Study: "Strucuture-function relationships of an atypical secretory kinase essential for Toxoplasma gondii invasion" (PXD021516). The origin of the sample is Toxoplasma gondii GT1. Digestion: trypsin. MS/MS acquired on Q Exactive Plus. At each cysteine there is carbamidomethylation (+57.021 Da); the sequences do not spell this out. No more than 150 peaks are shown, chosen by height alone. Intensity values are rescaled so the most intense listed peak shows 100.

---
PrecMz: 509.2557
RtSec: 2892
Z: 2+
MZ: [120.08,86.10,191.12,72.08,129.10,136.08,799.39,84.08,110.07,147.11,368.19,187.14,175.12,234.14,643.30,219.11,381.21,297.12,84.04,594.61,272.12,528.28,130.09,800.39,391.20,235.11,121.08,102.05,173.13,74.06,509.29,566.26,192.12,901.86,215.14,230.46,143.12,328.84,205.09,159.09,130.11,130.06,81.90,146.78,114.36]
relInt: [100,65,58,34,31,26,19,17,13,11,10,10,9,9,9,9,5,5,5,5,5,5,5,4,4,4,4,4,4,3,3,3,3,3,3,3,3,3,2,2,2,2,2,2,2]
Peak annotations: y1 +K (147.11), y2 +S (234.14), y3 +F (381.21), y4 +F (528.28), y5 +D (643.30), y7 +GV (799.39), b2 +AF (219.11), y1-H2O (129.10), y1-NH3 (130.09), y7-H2O 2+ (391.20), a2 (191.12), int FG (205.09), int FS (235.11), int GVD (272.12), Imm-V (72.08), Imm-K-NH3 (84.08), Imm-F (120.08), Imm-F isotope (121.08), y1-H2O isotope (130.11), a2 isotope (192.12)
Rank 1: AFGVDFFSK
ID confidence: 99%
Mods: none; Precursor error: +0.1 ppm; Intensity explained: 63%; Taxon: Toxoplasma gondii; Precursor neutral mass: 1016.497 Da